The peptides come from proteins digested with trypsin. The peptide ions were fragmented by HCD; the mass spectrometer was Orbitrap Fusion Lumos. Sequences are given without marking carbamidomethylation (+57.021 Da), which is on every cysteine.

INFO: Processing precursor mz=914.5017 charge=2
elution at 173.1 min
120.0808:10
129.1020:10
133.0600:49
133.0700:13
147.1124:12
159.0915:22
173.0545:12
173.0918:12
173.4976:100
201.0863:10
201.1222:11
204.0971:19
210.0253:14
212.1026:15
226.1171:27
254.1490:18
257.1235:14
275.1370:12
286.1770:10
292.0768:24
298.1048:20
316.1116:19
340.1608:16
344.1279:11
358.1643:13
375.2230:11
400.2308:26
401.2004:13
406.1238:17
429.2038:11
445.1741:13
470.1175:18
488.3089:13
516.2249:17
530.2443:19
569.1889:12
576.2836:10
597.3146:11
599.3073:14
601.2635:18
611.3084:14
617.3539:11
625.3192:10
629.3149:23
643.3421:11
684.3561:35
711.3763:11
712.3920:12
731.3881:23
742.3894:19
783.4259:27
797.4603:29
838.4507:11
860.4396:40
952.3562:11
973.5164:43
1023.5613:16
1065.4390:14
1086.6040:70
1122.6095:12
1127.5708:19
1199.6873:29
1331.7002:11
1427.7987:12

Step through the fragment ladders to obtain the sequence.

The precursor has m/z 914.5017 and charge 2+, which gives a neutral mass of 1826.989 Da.

The y ions, taken from the C-terminus, build up from water plus a proton (19.018):
y1 147.1124: +128.0946 = K
y3 375.2230: +228.1106 = possibly D + L/I, or E + V, or M + P
y4 488.3089: +113.0859 = L/I
y5 617.3539: +129.0450 = E
y6 731.3881: +114.0342 = N
y7 860.4396: +129.0515 = E
y8 973.5164: +113.0768 = L/I
y9 1086.6040: +113.0876 = L/I
y10 1199.6873: +113.0833 = L/I
y12 1427.7987: +228.1114 = possibly D + L/I, or E + V, or M + P
How far from the last y ion to MH+? 400.20 = unidentified residues

We read the b series from the N-terminus, starting from a proton (1.007):
b2 201.1222: +200.1149 = possibly L/I + S, or T + V
b4 401.2004: +200.0782 = possibly A + E
b5 516.2249: +115.0245 = D
b6 629.3149: +113.0900 = L/I
b7 742.3894: +113.0745 = L/I

What the steps support is <gap 200.1149><gap 200.0782>DLLLLENEL<gap 228.1106>K; they leave the rest open. Each L may be isoleucine.

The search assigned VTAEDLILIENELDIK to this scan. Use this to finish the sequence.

200.1149 Da is VT, whose residues add up to 200.116.
200.0782 Da is AE, whose residues add up to 200.080.
228.1106 Da is DI, whose residues add up to 228.111.
The whole peptide comes to 1826.988 Da, against 1826.989 measured.

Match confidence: very high
Labelled peaks: y9 at 1086.60, y8 at 973.52, y7 at 860.44, y10 at 1199.69, y6 at 731.39, b6 at 629.31, AED-H2O internal at 298.10, b7 at 742.39, AED internal at 316.11, b3-H2O at 254.15, b5 at 516.22, b6-H2O at 611.31, b4 at 401.20, y4 at 488.31, y1 at 147.11, y12 at 1427.80, y3 at 375.22, b2 at 201.12, y5 at 617.35, y1-H2O at 129.10